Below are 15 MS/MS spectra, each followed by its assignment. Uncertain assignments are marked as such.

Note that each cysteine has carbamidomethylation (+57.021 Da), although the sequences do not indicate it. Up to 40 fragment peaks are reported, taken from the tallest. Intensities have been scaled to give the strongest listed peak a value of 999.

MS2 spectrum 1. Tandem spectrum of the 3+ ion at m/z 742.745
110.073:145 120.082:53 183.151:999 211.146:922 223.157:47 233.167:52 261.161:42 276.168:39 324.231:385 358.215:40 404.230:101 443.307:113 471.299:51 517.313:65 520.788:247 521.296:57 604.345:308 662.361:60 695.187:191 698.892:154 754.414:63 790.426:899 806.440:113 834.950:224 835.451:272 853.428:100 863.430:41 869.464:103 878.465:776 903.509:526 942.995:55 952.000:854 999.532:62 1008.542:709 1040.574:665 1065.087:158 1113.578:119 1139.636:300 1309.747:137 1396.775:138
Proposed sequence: PLLFSGSQSGLVHIWSLQTR
ID confidence: 99%
Chemical formula: C102H160N28O28 | Calculated monoisotopic mass: 2225.1957 Da | Precursor neutral mass: 2225.213 Da
Identified fragments: 110.073 [Imm-H]; 120.082 [Imm-F]; 183.151 [a2]; 211.146 [b2]; 233.167 [int LF-CO]; 261.161 [int LF]; 276.168 [y2]; 324.231 [b3]; 404.230 [y3]; 443.307 [a4]; 471.299 [b4]; 517.313 [y4]; 520.788 [y8++]; 604.345 [y5]; 662.361 [b13++]; 698.892 [y12++]; 754.414 [y13-NH3++]; 790.426 [y6]; 806.440 [y14++]; 834.950 [y15++]; 835.451 [y15++ M+1]; 869.464 [y16-H2O++]; 878.465 [y16++]; 903.509 [y7]; 942.995 [y17-H2O++]; 952.000 [y17++]; 999.532 [y18-H2O++]; 1008.542 [y18++]; 1040.574 [y8]; 1065.087 [y19++]; 1139.636 [y9]; 1309.747 [y11]; 1396.775 [y12]

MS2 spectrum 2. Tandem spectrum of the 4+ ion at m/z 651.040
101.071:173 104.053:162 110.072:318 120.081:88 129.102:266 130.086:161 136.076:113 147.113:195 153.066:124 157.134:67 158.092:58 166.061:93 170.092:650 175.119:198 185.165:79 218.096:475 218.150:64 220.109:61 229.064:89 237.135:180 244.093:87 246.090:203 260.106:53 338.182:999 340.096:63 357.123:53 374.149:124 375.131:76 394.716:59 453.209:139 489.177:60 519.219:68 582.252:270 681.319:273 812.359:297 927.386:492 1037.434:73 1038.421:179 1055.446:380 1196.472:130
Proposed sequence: (ac)-SDQSRLDSELKNMQDMVEDYR
ID confidence: 90%
Chemical formula: C105H169N31O42S2 | Calculated monoisotopic mass: 2600.1483 Da | Precursor neutral mass: 2600.131 Da
Identified fragments: 101.071 [Imm-Q]; 104.053 [Imm-M]; 136.076 [Imm-Y]; 158.092 [y1-NH3]; 175.119 [y1]; 218.096 [int NM-CO]; 244.093 [int DQ]; 246.090 [int NM]; 260.106 [int MQ]; 338.182 [y2]; 374.149 [int NMQ]; 375.131 [int MQD]; 453.209 [y3]; 489.177 [int NMQD]; 519.219 [y8-H2O++]; 582.252 [y4]; 681.319 [y5]; 812.359 [y6]; 927.386 [y7]; 1037.434 [y8-H2O]; 1038.421 [y8-NH3]; 1055.446 [y8]

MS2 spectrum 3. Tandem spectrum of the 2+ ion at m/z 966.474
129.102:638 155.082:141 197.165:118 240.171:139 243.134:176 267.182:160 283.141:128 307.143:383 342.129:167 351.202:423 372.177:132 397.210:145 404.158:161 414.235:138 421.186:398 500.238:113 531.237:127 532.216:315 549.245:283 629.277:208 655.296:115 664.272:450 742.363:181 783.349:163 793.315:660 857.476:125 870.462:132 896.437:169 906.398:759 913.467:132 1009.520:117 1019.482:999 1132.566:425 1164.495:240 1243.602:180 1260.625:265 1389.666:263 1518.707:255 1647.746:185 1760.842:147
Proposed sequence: (carb)-KLEEEQIILEDQNCK
ID confidence: 99%
Chemical formula: C80H134N22O31S | Calculated monoisotopic mass: 1930.9306 Da | Precursor neutral mass: 1930.933 Da
Identified fragments: 129.102 [y1-H2O]; 243.134 [int LE]; 267.182 [b2-H2O]; 307.143 [y2]; 372.177 [int LEE]; 397.210 [b3-NH3]; 404.158 [y3-NH3]; 414.235 [b3]; 421.186 [y3]; 500.238 [int EEQI]; 531.237 [y4-H2O]; 532.216 [y4-NH3]; 549.245 [y4]; 655.296 [b5-NH3]; 664.272 [y5]; 783.349 [b6-NH3]; 793.315 [y6]; 896.437 [b7-NH3]; 906.398 [y7]; 913.467 [b7]; 1009.520 [b8-NH3]; 1019.482 [y8]; 1132.566 [y9]; 1243.602 [y10-NH3]; 1260.625 [y10]; 1389.666 [y11]; 1518.707 [y12]; 1647.746 [y13]; 1760.842 [y14]

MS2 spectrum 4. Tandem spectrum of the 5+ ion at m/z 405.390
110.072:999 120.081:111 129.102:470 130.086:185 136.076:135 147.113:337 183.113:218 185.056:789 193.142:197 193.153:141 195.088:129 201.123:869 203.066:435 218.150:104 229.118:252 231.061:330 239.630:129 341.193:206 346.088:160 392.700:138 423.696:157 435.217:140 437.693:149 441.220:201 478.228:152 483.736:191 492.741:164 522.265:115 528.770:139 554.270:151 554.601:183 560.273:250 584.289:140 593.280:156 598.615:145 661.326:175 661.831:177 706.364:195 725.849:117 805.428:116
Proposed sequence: LDDDLEHQGGHVLDHGHK selected as M+1
ID confidence: 65%
Lower-ranked matches: LDDDLEHQ(deam)GGHVLDHGHK (confidence 25%)
A deamidated peptide is hard to tell from a heavier isotope of the unmodified one.
Precursor neutral mass: 2021.914 Da (M+1 peak)
Identified fragments under the best match: 110.072 [Imm-H]; 129.102 [y1-H2O]; 130.086 [y1-NH3]; 147.113 [y1]; 195.088 [int GH]; 201.123 [a2]; 203.066 [int DD-CO]; 229.118 [b2]; 231.061 [int DD]; 239.630 [y4++]; 341.193 [y3]; 346.088 [int DDD]; 441.220 [y12+++]; 528.770 [y10++]; 560.273 [y15+++]; 584.289 [y11-NH3++]; 593.280 [y5]; 598.615 [y16+++]; 661.326 [y12++]; 661.831 [y12++ M+1]; 706.364 [y6]; 725.849 [y13++]; 805.428 [y7]

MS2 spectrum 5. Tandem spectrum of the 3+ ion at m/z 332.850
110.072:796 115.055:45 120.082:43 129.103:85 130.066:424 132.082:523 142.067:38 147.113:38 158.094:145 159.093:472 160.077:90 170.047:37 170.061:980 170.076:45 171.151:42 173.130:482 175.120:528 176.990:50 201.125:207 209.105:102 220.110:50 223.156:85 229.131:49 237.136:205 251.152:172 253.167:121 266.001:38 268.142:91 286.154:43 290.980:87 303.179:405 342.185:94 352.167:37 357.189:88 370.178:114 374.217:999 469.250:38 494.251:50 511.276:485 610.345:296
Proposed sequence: WTVVHAGAR
ID confidence: 90%
Chemical formula: C45H69N15O11 | Calculated monoisotopic mass: 995.5301 Da | Precursor neutral mass: 995.528 Da
Identified fragments: 110.072 [Imm-H]; 158.094 [y1-NH3]; 159.093 [Imm-W]; 173.130 [int TV-CO]; 175.120 [y1]; 201.125 [int TV]; 209.105 [int HA]; 229.131 [y2-NH3]; 237.136 [int VH]; 286.154 [y3-NH3]; 303.179 [y3]; 357.189 [y4-NH3]; 374.217 [y4]; 494.251 [y5-NH3]; 511.276 [y5]; 610.345 [y6]

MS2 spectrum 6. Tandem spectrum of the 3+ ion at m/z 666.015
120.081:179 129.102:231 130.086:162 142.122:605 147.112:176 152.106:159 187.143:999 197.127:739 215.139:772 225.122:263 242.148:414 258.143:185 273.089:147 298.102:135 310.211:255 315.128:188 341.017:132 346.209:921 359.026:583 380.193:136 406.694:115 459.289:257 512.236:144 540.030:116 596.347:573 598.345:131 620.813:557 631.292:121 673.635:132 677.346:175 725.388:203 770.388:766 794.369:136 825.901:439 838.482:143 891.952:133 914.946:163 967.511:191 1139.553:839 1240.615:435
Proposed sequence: LTLQGELTGDELEHIAQK selected as M+1
ID confidence: 90%
Chemical formula: C86H143N23O31 | Calculated monoisotopic mass: 1994.0320 Da | Precursor neutral mass: 1995.023 Da (M+1 peak)
Identified fragments: 129.102 [y1-H2O]; 130.086 [y1-NH3]; 147.112 [y1]; 187.143 [a2]; 197.127 [b2-H2O]; 215.139 [b2]; 242.148 [int LQ]; 258.143 [y2-NH3]; 310.211 [b3-H2O]; 315.128 [int QGE]; 346.209 [y3]; 380.193 [int LEH]; 459.289 [y4]; 596.347 [y5]; 620.813 [y11++]; 677.346 [y12++]; 725.388 [y6]; 770.388 [y14++]; 825.901 [y15-NH3++]; 838.482 [y7]; 967.511 [y8]; 1139.553 [y10]; 1240.615 [y11]

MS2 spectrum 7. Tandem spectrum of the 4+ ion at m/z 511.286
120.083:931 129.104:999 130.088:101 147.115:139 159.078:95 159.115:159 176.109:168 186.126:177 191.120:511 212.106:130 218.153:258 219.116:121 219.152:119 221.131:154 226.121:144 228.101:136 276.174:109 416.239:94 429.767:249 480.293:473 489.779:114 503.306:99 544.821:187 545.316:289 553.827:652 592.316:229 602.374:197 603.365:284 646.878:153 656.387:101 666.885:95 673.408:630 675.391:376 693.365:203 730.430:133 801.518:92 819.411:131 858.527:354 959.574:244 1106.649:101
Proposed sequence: AFKSSATGSVFTGKAVREAK
ID confidence: 99%
Chemical formula: C90H148N26O28 | Calculated monoisotopic mass: 2041.0956 Da | Precursor neutral mass: 2041.115 Da
Identified fragments: 120.083 [Imm-F]; 129.104 [y1-H2O]; 130.088 [y1-NH3]; 147.115 [y1]; 159.078 [int SA]; 186.126 [int GK]; 191.120 [a2]; 218.153 [y2]; 219.116 [b2]; 276.174 [int FK]; 416.239 [b4-H2O]; 429.767 [y8++]; 480.293 [y9++]; 544.821 [y10-H2O++]; 545.316 [y10-NH3++]; 553.827 [y10++]; 592.316 [b6]; 602.374 [y5]; 603.365 [y11++]; 646.878 [y12++]; 656.387 [y6-NH3]; 673.408 [y6]; 675.391 [y13++]; 693.365 [b7]; 819.411 [b9-H2O]; 858.527 [y8]; 959.574 [y9]; 1106.649 [y10]

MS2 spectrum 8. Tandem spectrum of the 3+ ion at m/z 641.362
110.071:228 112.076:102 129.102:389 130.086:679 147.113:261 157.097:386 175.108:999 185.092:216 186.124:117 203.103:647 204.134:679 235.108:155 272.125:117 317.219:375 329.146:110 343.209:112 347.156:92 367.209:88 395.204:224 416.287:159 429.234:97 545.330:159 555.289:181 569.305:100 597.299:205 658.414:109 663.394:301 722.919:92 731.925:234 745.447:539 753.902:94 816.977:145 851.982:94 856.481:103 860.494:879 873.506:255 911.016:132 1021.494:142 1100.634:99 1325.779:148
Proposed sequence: TTSGIHPKNIQSLEVIGK
ID confidence: 99%
Chemical formula: C84H144N24O27 | Calculated monoisotopic mass: 1921.0633 Da | Precursor neutral mass: 1921.064 Da
Identified fragments: 110.071 [Imm-H]; 129.102 [y1-H2O]; 130.086 [y1-NH3]; 147.113 [y1]; 175.108 [a2]; 185.092 [b2-H2O]; 186.124 [y2-H2O]; 203.103 [b2]; 204.134 [y2]; 272.125 [b3-H2O]; 317.219 [y3]; 329.146 [b4-H2O]; 347.156 [b4]; 395.204 [int SGIH]; 416.287 [y4]; 429.234 [int SLEV]; 545.330 [y5]; 569.305 [a6]; 597.299 [b6]; 658.414 [y6]; 663.394 [y12++]; 722.919 [y13-H2O++]; 731.925 [y13++]; 745.447 [y7]; 753.902 [b14++]; 816.977 [y15++]; 851.982 [y16-NH3++]; 856.481 [y8-NH3]; 860.494 [y16++]; 873.506 [y8]; 911.016 [y17++]; 1100.634 [y10]; 1325.779 [y12]

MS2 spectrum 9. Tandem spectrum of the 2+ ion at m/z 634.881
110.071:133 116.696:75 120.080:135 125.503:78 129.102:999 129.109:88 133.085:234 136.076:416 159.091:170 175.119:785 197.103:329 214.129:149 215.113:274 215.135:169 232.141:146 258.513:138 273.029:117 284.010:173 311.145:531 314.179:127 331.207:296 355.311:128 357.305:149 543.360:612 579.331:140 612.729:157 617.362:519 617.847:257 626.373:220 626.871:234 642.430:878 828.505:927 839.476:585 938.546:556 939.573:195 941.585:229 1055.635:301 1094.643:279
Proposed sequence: GRNLWVLVVGR
ID confidence: 99%
Chemical formula: C58H97N19O13 | Calculated monoisotopic mass: 1267.7513 Da | Precursor neutral mass: 1267.747 Da
Identified fragments: 159.091 [Imm-W]; 175.119 [y1]; 197.103 [b2-NH3]; 214.129 [b2]; 215.113 [y2-NH3]; 232.141 [y2]; 311.145 [b3-NH3]; 314.179 [y3-NH3]; 331.207 [y3]; 543.360 [y5]; 626.373 [prec-NH3++]; 626.871 [prec-NH3++ M+1]; 642.430 [y6]; 828.505 [y7]; 839.476 [b7]; 938.546 [b8]; 941.585 [y8]; 1055.635 [y9]; 1094.643 [b10]

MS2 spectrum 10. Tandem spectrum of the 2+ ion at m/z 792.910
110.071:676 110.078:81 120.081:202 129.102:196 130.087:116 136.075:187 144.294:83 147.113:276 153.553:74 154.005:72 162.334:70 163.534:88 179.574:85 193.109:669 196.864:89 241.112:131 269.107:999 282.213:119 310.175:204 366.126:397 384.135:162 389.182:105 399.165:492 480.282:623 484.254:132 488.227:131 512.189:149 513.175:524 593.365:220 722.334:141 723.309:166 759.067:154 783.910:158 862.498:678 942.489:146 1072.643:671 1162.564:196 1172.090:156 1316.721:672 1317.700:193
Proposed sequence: HMDQ(deam)PLPTAIGLYK
ID confidence: 99%
Chemical formula: C72H113N17O21S | Calculated monoisotopic mass: 1583.8018 Da | Precursor neutral mass: 1583.805 Da
Identified fragments: 110.071 [Imm-H]; 129.102 [y1-H2O]; 130.087 [y1-NH3]; 136.075 [Imm-Y]; 147.113 [y1]; 241.112 [a2]; 269.107 [b2]; 310.175 [y2]; 366.126 [b3-H2O]; 384.135 [b3]; 480.282 [y4]; 513.175 [b4]; 593.365 [y5]; 723.309 [b6]; 783.910 [prec-H2O++]; 862.498 [y8]; 1072.643 [y10]; 1162.564 [b11]; 1316.721 [y12]

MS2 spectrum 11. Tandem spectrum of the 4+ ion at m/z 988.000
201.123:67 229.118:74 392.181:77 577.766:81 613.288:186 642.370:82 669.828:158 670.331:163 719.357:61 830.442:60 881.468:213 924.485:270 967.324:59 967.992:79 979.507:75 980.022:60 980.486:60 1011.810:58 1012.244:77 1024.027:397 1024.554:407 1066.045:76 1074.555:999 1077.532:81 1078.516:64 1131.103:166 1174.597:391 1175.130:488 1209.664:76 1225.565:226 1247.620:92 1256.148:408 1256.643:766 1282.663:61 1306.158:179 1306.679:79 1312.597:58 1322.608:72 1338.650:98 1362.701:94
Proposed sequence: DLYMKNGQGFALVYSITAQSTFNDLQDLREQILR selected as M+1
ID confidence: 90%
Chemical formula: C175H275N47O55S | Calculated monoisotopic mass: 3946.9887 Da | Precursor neutral mass: 3947.971 Da (M+1 peak)
Identified fragments: 201.123 [a2]; 229.118 [b2]; 392.181 [b3]; 577.766 [b10++]; 613.288 [b11++]; 642.370 [y10++]; 669.828 [b12++]; 670.331 [b12++ M+1]; 719.357 [b13++]; 830.442 [y13++]; 924.485 [y15++]; 979.507 [y16-H2O++]; 1024.027 [y17++]; 1066.045 [y18-NH3++]; 1074.555 [y18++]; 1131.103 [y19++]; 1174.597 [y20++]; 1225.565 [b11]; 1247.620 [y21-NH3++]; 1256.148 [y21++]; 1256.643 [y21++ M+1]; 1338.650 [b12]

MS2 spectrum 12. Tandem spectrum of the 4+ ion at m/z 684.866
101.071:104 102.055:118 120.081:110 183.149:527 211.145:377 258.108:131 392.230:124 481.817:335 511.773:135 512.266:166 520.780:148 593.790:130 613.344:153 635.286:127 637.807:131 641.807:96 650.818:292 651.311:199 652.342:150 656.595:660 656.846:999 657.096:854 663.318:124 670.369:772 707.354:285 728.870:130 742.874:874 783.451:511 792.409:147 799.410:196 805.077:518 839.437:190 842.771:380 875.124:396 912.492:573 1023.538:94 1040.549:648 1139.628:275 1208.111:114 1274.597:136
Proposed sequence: IPLSEMTREEINALVQELGFYRK
ID confidence: 99%
Chemical formula: C122H198N32O37S | Calculated monoisotopic mass: 2735.4316 Da | Precursor neutral mass: 2735.435 Da
Identified fragments: 101.071 [Imm-Q]; 102.055 [Imm-E]; 120.081 [Imm-F]; 183.149 [a2]; 211.145 [b2]; 258.108 [int QE]; 392.230 [y6++]; 511.773 [y8-H2O++]; 512.266 [y8-NH3++]; 520.780 [y8++]; 593.790 [b10++]; 613.344 [y4]; 656.595 [y22++++]; 656.846 [y22++++ M+1]; 657.096 [y22++++ M+2]; 670.369 [y5]; 707.354 [b12++]; 742.874 [b13++]; 783.451 [y6]; 799.410 [b14++]; 805.077 [y20+++]; 842.771 [y21+++]; 875.124 [y22+++]; 912.492 [y7]; 1040.549 [y8]; 1139.628 [y9]

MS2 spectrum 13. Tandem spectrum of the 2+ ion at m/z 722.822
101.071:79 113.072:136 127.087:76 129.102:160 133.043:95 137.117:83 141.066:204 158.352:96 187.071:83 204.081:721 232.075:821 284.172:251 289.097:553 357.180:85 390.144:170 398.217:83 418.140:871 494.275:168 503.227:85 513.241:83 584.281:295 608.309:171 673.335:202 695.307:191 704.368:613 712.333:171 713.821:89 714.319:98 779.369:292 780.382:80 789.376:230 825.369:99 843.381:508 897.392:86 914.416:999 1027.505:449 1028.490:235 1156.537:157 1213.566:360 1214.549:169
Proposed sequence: CAGEIAMQAN(deam)NHK
ID confidence: 90%
Lower-ranked matches: CAGEIAMQANN(deam)HK (confidence 5%)
Too few site-determining ions to place the modification firmly.
Chemical formula: C57H93N19O21S2 | Calculated monoisotopic mass: 1443.6235 Da | Precursor neutral mass: 1443.629 Da
Identified fragments under the best match: 101.071 [Imm-Q]; 129.102 [y1-H2O]; 133.043 [a1]; 187.071 [int GE]; 204.081 [a2]; 232.075 [b2]; 284.172 [y2]; 289.097 [b3]; 390.144 [a4]; 398.217 [y3]; 418.140 [b4]; 513.241 [y4]; 584.281 [y5]; 695.307 [y6-NH3]; 712.333 [y6]; 713.821 [prec-H2O++]; 714.319 [prec-H2O++ M+1]; 843.381 [y7]; 897.392 [y8-NH3]; 914.416 [y8]; 1027.505 [y9]; 1156.537 [y10]; 1213.566 [y11]

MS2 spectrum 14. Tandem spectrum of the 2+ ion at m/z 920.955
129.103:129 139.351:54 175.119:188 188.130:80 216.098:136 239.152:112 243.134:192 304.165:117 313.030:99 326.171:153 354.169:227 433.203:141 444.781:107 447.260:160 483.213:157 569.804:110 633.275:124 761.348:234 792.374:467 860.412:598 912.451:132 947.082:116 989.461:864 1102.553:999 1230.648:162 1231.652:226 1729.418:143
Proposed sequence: (pyro)-QEIEQKLEVQAEEER
ID confidence: 99%
Chemical formula: C77H125N21O31 | Calculated monoisotopic mass: 1839.8850 Da | Precursor neutral mass: 1839.895 Da
Identified fragments: 175.119 [y1]; 243.134 [int EI]; 304.165 [y2]; 326.171 [a3]; 354.169 [b3]; 433.203 [y3]; 483.213 [b4]; 633.275 [y5]; 761.348 [y6]; 860.412 [y7]; 912.451 [prec-NH3++]; 989.461 [y8]; 1102.553 [y9]; 1230.648 [y10]; 1231.652 [y10 M+1]

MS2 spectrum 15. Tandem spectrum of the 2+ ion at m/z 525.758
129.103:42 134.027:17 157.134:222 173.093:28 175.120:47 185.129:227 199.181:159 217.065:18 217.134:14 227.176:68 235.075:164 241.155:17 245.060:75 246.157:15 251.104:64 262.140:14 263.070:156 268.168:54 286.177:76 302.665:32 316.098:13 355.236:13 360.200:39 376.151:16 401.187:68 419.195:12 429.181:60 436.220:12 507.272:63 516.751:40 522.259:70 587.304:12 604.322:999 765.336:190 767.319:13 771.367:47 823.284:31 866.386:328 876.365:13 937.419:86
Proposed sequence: LATCPFN(deam)AR
ID confidence: 98%
Chemical formula: C45H71N13O14S | Calculated monoisotopic mass: 1049.4964 Da | Precursor neutral mass: 1049.501 Da
Identified fragments: 157.134 [a2]; 175.120 [y1]; 185.129 [b2]; 246.157 [y2]; 268.168 [b3-H2O]; 286.177 [b3]; 516.751 [prec-H2O++]; 765.336 [y6]; 866.386 [y7]; 937.419 [y8]

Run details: Species: Homo sapiens. Digestion: trypsin. Ion dissociation was performed by HCD.